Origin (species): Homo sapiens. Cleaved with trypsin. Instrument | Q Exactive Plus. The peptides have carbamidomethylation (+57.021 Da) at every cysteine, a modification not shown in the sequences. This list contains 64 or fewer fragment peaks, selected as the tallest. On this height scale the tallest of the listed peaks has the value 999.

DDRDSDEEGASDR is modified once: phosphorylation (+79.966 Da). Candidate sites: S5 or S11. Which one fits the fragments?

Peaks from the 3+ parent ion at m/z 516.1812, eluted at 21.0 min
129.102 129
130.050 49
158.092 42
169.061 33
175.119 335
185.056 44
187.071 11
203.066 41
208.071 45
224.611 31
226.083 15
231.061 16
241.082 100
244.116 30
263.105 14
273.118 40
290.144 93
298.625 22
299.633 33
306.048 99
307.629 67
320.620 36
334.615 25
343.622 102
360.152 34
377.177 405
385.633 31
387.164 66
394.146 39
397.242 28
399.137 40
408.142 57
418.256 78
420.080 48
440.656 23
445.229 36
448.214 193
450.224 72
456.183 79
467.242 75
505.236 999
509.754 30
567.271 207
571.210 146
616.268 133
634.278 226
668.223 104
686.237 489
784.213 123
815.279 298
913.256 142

Looking at y3 at 377.177, y5 at 505.236 and y6 at 634.278, the match is with S5, not with S11. The modification resides on S5; written in full, DDRDS[Phospho]DEEGASDR.

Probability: 0.98
Peak annotations:
  175.119 y1
  290.144 y2
  377.177 y3
  448.214 y4
  224.611 y4++
  505.236 y5
  634.278 y6
  231.061 b2
  387.164 b3
  784.213 b6
  913.256 b7
  158.092 y1-NH3
  273.118 y2-NH3
  360.152 y3-NH3
  244.116 y5-H2O++
  616.268 y6-H2O
  571.210 b5-H3PO4
  686.237 b6-H3PO4
  343.622 b6-H3PO4++
  815.279 b7-H3PO4
  408.142 b7-H3PO4++
  203.066 a2
  169.061 internal EG-H2O
  187.071 internal EG